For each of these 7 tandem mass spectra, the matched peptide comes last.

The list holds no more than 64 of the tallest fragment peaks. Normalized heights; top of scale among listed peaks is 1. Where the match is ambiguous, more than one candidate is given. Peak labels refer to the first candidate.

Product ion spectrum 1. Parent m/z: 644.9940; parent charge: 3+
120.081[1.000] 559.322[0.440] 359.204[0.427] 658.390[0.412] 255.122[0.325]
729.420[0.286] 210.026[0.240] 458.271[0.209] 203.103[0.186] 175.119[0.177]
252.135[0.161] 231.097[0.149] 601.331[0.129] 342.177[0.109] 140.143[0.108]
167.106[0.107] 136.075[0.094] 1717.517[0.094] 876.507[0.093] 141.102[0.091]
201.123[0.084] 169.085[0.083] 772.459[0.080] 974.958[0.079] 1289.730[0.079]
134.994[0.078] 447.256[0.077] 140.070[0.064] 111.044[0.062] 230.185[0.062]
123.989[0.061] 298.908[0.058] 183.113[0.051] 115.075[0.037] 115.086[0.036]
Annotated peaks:
175.119,y1 +R
359.204,y3 +PS
458.271,y4 +V
559.322,y5 +T
658.390,y6 +V
729.420,y7 +A
876.507,y8 +F
231.097,b2 +TE
342.177,y3-NH3
203.103,a2
183.113,internal-VT-H2O
201.123,internal-VT
120.081,immonium F
Best match: TENAAATPATEFAVTVPSR (prob. 0.90)

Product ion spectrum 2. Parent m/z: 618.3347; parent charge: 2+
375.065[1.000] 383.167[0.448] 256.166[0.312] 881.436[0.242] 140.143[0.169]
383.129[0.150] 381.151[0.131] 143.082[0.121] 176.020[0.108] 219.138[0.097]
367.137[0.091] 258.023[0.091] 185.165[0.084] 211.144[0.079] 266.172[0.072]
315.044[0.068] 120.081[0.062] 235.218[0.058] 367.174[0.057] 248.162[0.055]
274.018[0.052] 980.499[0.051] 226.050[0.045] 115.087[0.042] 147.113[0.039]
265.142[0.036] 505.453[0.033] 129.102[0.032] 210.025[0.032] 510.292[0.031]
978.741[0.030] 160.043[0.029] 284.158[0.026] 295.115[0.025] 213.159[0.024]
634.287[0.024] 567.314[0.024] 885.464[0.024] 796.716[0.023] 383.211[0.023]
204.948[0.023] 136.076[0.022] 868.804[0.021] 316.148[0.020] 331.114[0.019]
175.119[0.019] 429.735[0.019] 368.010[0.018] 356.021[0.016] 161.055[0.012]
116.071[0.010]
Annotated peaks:
147.113,y1 +K
248.162,y2 +T
510.292,y4 +YV
567.314,y5 +G
881.436,y9
980.499,y10 +V
143.082,b2 +AA
256.166,b3 +L
129.102,y1-H2O
115.087,a2
136.076,immonium Y
Best match: AALVGDAAGYVTK (prob. 0.99)

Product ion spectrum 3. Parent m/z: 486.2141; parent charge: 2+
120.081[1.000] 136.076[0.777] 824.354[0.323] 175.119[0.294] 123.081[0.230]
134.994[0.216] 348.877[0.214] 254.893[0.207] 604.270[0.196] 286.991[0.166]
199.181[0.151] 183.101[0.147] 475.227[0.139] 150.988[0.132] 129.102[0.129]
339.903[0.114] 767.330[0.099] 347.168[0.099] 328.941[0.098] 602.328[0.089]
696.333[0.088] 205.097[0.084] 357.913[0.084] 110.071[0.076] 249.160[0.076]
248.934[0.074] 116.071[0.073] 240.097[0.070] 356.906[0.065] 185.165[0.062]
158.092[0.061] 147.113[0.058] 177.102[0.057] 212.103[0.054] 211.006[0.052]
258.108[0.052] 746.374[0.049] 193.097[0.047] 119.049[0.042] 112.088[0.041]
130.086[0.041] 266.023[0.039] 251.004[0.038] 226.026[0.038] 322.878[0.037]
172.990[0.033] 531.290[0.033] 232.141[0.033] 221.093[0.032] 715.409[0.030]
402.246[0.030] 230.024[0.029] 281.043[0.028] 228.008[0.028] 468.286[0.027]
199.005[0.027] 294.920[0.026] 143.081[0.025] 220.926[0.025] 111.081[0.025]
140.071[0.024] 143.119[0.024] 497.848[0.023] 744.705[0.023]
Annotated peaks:
175.119,y1 +R
347.168,y3 +GD
475.227,y4 +Q
604.270,y5 +E
767.330,y6 +Y
824.354,y7 +G
205.097,b2 +FG
158.092,y1-NH3
177.102,a2
193.097,internal-GY-CO
221.093,internal-GY
240.097,internal-EQ-H2O
258.108,internal-EQ
112.088,immonium R-NH3
120.081,immonium F
136.076,immonium Y
Best match: FGYEQGDR (prob. 0.99)

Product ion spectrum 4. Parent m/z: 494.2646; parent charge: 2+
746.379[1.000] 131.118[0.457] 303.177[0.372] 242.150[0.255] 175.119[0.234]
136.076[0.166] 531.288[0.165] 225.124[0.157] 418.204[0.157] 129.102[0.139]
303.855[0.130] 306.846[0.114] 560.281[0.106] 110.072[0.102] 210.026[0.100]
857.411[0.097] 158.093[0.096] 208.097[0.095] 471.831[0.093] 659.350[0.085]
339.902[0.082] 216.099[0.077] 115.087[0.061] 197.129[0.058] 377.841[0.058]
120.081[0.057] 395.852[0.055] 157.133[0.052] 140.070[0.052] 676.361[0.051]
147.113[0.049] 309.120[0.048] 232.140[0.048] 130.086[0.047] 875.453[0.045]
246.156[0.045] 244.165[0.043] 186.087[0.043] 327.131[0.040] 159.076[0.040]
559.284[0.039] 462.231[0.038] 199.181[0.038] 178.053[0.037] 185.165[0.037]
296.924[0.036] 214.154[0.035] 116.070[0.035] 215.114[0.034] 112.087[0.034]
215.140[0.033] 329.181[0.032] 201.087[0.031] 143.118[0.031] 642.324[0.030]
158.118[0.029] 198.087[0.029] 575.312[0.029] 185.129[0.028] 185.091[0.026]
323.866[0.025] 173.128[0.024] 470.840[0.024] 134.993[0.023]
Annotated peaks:
175.119,y1 +R
232.140,y2 +G
303.177,y3 +A
418.204,y4 +D
531.288,y5 +L
659.350,y6 +Q
746.379,y7 +S
242.150,b2 +LQ
329.181,b3 +S
158.093,y1-NH3
215.114,y2-NH3
642.324,y6-NH3
857.411,y8-NH3
225.124,b2-NH3
214.154,a2
198.087,internal-QS-H2O
216.099,internal-QS
112.087,immonium R-NH3
Best match: LQSQLDAGR (prob. 0.99)

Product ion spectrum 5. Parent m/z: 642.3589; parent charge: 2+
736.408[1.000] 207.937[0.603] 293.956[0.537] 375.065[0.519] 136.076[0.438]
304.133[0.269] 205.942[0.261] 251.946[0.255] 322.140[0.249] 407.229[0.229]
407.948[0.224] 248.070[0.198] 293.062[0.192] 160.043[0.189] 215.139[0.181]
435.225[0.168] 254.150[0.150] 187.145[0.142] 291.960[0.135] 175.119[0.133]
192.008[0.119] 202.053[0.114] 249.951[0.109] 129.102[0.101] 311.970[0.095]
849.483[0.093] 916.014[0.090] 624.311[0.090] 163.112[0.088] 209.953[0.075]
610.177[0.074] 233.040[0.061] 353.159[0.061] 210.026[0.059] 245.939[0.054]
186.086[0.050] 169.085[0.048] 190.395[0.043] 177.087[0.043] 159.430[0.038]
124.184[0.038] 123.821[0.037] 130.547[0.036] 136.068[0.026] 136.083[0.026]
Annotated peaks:
175.119,y1 +R
736.408,y8
849.483,y9 +L
215.139,b2 +IT
435.225,b4 +GY
254.150,b3-H2O
187.145,a2
407.229,a4
322.140,internal-TGY
136.076,immonium Y
Best match: ITGYLPPGGPGVR (prob. 0.90)

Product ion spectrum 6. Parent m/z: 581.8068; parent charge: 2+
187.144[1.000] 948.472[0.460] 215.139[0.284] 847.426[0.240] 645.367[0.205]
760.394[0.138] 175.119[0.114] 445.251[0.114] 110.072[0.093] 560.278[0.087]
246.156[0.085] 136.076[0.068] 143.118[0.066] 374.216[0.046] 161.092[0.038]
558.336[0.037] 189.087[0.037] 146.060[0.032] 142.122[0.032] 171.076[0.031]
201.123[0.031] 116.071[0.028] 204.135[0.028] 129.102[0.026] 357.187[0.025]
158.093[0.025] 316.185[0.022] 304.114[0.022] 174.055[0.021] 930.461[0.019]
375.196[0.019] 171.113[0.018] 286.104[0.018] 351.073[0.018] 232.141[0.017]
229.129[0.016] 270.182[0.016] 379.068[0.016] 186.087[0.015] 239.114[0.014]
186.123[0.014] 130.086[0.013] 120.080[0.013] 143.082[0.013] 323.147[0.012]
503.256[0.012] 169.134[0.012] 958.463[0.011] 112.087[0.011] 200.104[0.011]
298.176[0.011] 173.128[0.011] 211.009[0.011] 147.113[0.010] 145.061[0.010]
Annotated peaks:
175.119,y1 +R
246.156,y2 +A
374.216,y3 +Q
445.251,y4 +A
558.336,y5 +L
645.367,y6 +S
760.394,y7 +D
847.426,y8 +S
948.472,y9 +T
215.139,b2 +TL
316.185,b3 +T
158.093,y1-NH3
229.129,y2-NH3
357.187,y3-NH3
930.461,y9-H2O
298.176,b3-H2O
187.144,a2
161.092,internal-TS-CO
171.076,internal-TS-H2O
173.128,internal-SL-CO
189.087,internal-TS
200.104,internal-AQ
201.123,internal-SL
286.104,internal-TSD-H2O
304.114,internal-TSD
112.087,immonium R-NH3
Best match: TLTSDSLAQAR (prob. 0.99)

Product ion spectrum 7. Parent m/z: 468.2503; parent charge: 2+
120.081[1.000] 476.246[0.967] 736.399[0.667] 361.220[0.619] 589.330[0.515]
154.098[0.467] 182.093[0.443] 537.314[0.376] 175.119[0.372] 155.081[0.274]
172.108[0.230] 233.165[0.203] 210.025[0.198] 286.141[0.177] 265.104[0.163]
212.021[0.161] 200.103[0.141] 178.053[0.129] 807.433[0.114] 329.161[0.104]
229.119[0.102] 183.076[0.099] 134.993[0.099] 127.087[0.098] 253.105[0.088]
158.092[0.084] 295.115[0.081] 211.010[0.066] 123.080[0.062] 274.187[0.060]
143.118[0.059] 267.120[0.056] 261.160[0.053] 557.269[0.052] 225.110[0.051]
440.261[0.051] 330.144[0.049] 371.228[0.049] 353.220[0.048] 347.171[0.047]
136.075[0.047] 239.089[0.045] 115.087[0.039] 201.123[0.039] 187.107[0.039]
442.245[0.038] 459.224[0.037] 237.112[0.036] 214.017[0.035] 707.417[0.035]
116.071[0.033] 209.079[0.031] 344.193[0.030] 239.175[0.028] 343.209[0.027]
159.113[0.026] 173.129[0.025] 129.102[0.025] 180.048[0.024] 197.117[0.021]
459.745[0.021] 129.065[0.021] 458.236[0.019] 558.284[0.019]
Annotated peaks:
175.119,y1 +R
274.187,y2 +V
361.220,y3 +S
476.246,y4 +D
589.330,y5 +I
736.399,y6 +F
807.433,y7 +A
200.103,b2 +QA
347.171,b3 +F
158.092,y1-NH3
343.209,y3-H2O
344.193,y3-NH3
458.236,y4-H2O
459.224,y4-NH3
182.093,b2-H2O
183.076,b2-NH3
329.161,b3-H2O
330.144,b3-NH3
442.245,b4-H2O
557.269,b5-H2O
172.108,a2
159.113,internal-SV-CO
187.107,internal-SV
201.123,internal-ID-CO
229.119,internal-ID
233.165,internal-FI-CO
261.160,internal-FI
120.081,immonium F
Best match: QAFIDSVR (prob. 0.99)

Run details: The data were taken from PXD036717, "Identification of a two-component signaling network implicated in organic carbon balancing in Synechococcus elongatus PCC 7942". The analysed material came from Synechococcus elongatus PCC 7942 = FACHB-805. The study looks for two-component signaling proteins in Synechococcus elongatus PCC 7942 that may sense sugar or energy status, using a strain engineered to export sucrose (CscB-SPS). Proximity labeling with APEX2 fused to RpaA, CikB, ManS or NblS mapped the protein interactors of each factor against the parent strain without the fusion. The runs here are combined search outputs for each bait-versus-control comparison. Proteolytic enzyme: trypsin. The instrument in this experiment was Q Exactive. The software merged each recognised isotope cluster into one peak at charge 1.